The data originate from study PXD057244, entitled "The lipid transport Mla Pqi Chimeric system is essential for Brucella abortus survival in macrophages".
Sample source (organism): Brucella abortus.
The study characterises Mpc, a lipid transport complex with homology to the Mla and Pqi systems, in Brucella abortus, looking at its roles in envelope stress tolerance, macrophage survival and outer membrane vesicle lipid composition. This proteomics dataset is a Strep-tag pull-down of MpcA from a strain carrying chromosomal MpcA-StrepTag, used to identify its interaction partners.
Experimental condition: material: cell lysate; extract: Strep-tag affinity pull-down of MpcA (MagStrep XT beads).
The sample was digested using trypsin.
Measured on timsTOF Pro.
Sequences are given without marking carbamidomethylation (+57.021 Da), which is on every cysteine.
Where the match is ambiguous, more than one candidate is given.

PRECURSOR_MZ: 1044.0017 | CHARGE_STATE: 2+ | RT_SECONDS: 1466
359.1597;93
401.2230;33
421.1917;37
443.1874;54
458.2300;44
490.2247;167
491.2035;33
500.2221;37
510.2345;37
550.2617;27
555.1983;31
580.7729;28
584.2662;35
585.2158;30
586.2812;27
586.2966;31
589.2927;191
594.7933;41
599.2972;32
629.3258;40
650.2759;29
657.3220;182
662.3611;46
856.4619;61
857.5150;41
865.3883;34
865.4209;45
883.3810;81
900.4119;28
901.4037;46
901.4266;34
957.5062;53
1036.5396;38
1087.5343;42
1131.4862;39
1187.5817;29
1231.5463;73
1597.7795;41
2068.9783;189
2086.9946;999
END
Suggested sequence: TEQVQANETETPVAVADER
Reliability: 99%
Molecular formula: C85H139N25O36
Error: +3.5 ppm
Explained intensity: 68%
From protein: Ribosome maturation factor RimP (rimP, Q57AA3)
Taxon: Brucella abortus
Explained peaks: {"prec": 2086.9946, "y5": 589.2927, "b6": 657.3220, "y4": 490.2247, "b3": 359.1597, "b8-NH3": 883.3810, "b11": 1231.5463, "y8": 856.4619, "int(QANE)": 443.1874, "y9": 957.5062, "b4": 458.2300, "b15": 1597.7795, "a6": 629.3258, "y11": 1187.5817, "b8": 900.4119, "b5": 586.2812}